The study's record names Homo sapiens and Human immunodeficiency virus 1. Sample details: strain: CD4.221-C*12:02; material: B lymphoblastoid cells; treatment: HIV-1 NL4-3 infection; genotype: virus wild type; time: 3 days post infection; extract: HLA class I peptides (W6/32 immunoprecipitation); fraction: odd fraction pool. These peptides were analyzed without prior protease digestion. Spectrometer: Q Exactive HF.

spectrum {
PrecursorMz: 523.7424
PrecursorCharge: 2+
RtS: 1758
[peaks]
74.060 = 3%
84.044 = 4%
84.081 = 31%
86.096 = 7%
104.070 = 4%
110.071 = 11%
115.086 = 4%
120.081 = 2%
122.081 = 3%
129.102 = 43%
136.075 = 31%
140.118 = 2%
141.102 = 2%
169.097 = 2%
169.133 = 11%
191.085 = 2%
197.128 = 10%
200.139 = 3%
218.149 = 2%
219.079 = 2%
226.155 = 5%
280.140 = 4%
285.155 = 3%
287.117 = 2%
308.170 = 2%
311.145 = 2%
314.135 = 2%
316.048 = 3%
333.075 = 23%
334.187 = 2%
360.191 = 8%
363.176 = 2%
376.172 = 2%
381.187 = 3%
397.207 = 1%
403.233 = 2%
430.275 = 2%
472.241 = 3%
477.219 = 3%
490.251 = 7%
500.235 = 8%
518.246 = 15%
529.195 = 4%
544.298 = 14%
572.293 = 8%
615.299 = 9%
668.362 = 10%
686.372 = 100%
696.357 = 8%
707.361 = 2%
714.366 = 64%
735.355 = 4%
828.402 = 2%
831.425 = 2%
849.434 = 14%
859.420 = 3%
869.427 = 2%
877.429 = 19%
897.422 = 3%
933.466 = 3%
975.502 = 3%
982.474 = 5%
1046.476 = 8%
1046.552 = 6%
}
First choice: M[Oxidation]ANKIGEHM [85%]
Molecular formula: C42H71N13O14S2
Calculated mass: 1045.4685 Da
Matched intensity: 24%
Bonds covered: 4 of 8
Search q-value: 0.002
Protein: Thioredoxin reductase 1, cytoplasmic (TXNRD1, Q16881)
Protein's organism: Homo sapiens
Neutral mass: 1045.470 Da
Residues the ladder does not order: M1-A2, K4-E7
Ions assigned:
mz,ion
84.044,imm. E-H2O
84.081,imm. K-NH3
86.096,imm. L/I
110.071,imm. H
191.085,a2
219.079,b2
287.117,y2
714.366,y6
828.402,y7
869.427,a8
897.422,b8
1046.476,prec